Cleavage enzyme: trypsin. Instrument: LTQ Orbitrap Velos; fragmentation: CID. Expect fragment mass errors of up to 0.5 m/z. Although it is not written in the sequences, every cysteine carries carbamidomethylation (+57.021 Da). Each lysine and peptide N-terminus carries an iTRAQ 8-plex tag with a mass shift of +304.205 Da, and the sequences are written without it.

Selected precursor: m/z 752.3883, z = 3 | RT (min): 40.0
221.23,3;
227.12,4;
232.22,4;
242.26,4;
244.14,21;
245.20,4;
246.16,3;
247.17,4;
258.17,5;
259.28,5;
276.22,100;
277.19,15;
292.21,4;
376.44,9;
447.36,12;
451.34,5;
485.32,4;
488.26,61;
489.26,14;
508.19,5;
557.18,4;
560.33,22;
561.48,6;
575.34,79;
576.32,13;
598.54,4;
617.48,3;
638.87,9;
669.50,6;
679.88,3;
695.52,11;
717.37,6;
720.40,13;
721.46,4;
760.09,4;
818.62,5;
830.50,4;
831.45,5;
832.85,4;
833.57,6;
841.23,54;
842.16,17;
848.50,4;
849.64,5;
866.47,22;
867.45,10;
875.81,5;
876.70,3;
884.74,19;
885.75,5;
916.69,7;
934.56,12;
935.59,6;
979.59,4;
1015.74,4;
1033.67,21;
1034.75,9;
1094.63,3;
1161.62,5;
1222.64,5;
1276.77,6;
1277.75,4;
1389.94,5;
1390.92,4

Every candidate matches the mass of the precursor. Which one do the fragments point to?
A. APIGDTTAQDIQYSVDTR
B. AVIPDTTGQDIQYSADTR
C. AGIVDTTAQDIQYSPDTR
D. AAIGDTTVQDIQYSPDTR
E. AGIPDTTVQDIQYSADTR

Candidate D. In terms of matched b and y ions, the counts are 3 for A, 3 for B, 14 for C, 19 for D and 3 for E.

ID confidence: very high
Matched peaks:
y2-H2O	258.17
y2-NH3	259.28
y2	276.22
b1	376.44
b2	447.36
y4	488.26
y4+i	489.26
b3	560.33
b3+i	561.48
y5	575.34
y5+i	576.32
b4	617.48
b10(2+)	638.87
b11(2+)	695.52
y6-H2O	720.40
b6	833.57
b13(2+)	841.23
y7	866.47
y7+i	867.45
b14(2+)	884.74
b7	934.56
b7+i	935.59
y8	979.59
b8	1033.67
b8+i	1034.75
y9	1094.63
b9	1161.62
y10	1222.64
b10	1276.77
b10+i	1277.75
b11	1389.94
b11+i	1390.92